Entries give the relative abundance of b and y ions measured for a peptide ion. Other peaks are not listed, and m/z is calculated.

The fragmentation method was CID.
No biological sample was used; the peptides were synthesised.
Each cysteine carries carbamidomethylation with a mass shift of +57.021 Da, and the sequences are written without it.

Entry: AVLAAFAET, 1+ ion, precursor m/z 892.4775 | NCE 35
[426.27, 50] = b5
[467.21, 20] = y4
[538.25, 30] = y5
[573.34, 200] = b6
[609.29, 40] = y6
[644.38, 370] = b7
[722.37, 60] = y7
[773.42, 999] = b8
[821.44, 20] = y8

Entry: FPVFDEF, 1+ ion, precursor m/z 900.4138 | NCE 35
[295.13, 40] = y2
[344.20, 200] = b3
[410.16, 50] = y3
[491.27, 140] = b4
[557.22, 90] = y4
[606.29, 340] = b5
[656.29, 20] = y5
[735.33, 999] = b6
[753.35, 210] = y6

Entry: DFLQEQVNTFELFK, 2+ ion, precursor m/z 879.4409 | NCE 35
[263.10, 60] = b2
[294.18, 100] = y2
[376.19, 140] = b3
[407.27, 170] = y3
[499.27, 40] = y8^2+
[504.25, 100] = b4
[536.31, 310] = y4
[563.30, 30] = y9^2+
[627.82, 50] = y10^2+
[633.29, 310] = b5
[683.38, 340] = y5
[691.85, 140] = y11^2+
[748.39, 500] = y12^2+
[761.35, 250] = b6
[784.42, 230] = y6
[821.93, 50] = y13^2+
[860.41, 629] = b7
[898.47, 999] = y7
[974.46, 110] = b8
[997.54, 509] = y8
[1075.51, 120] = b9
[1125.59, 490] = y9
[1222.57, 170] = b10
[1254.64, 539] = y10
[1351.62, 110] = b11
[1382.70, 160] = y11
[1464.70, 140] = b12
[1495.78, 20] = y12
[1611.77, 170] = b13

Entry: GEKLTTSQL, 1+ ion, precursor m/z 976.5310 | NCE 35
[315.17, 20] = b3
[347.19, 20] = y3
[428.25, 190] = b4
[448.24, 20] = y4
[529.30, 290] = b5
[549.29, 110] = y5
[630.35, 370] = b6
[662.37, 160] = y6
[717.38, 440] = b7
[790.47, 390] = y7
[845.44, 999] = b8

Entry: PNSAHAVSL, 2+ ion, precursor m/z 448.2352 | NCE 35
[132.10, 50] = y1
[212.10, 110] = b2
[219.13, 739] = y2
[254.12, 50] = b5^2+
[289.64, 280] = b6^2+
[299.14, 30] = b3
[318.20, 90] = y3
[339.17, 410] = b7^2+
[342.69, 10] = y7^2+
[370.17, 90] = b4
[382.69, 649] = b8^2+
[389.24, 80] = y4
[507.23, 220] = b5
[526.30, 60] = y5
[578.27, 300] = b6
[597.34, 30] = y6
[677.34, 999] = b7
[684.37, 170] = y7
[764.37, 130] = b8
[798.41, 90] = y8